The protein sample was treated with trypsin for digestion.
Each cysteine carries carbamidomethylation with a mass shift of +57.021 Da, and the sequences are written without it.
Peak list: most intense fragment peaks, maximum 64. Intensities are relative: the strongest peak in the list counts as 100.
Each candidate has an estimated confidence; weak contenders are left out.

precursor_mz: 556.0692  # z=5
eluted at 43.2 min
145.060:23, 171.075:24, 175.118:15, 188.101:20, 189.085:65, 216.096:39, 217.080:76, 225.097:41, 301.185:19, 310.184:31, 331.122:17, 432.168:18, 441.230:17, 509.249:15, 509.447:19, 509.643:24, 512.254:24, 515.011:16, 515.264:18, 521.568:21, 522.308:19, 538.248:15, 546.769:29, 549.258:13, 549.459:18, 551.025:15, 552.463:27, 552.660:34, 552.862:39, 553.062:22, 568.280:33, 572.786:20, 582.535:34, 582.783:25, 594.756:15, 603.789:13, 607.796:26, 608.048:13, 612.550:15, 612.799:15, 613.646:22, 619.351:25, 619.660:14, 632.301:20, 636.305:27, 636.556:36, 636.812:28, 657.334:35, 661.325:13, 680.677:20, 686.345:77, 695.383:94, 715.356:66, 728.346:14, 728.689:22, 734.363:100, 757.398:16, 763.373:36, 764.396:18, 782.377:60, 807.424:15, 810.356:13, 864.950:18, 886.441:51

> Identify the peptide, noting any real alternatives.
SENTGSGSSNQNSHPSRPAYVPPHLR, 0.99

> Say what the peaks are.
145.060 -> internal-GS, 175.118 -> y1, 188.101 -> internal-NT-CO, 189.085 -> a2, 216.096 -> internal-NT, 217.080 -> b2, 225.097 -> internal-SH, 310.184 -> y5^2+, 331.122 -> b3, 432.168 -> b4, 522.308 -> y4, 552.463 -> parent-H2O^5+, 552.660 -> parent-NH3^5+, 552.862 -> parent-NH3^5+ isotope, 553.062 -> parent-NH3^5+ 2nd isotope, 657.334 -> y17^3+, 686.345 -> y18^3+, 695.383 -> y12^2+, 715.356 -> y19^3+, 734.363 -> y20^3+, 763.373 -> y21^3+, 782.377 -> y22^3+, 807.424 -> y14^2+

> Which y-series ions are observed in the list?
y1, y4, y5, y12, y14, y17, y18, y19, y20, y21 and y22.

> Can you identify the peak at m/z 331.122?
It is b3 at m/z 331.122: the first 3 residues (SEN), charge 1+.

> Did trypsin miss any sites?
No.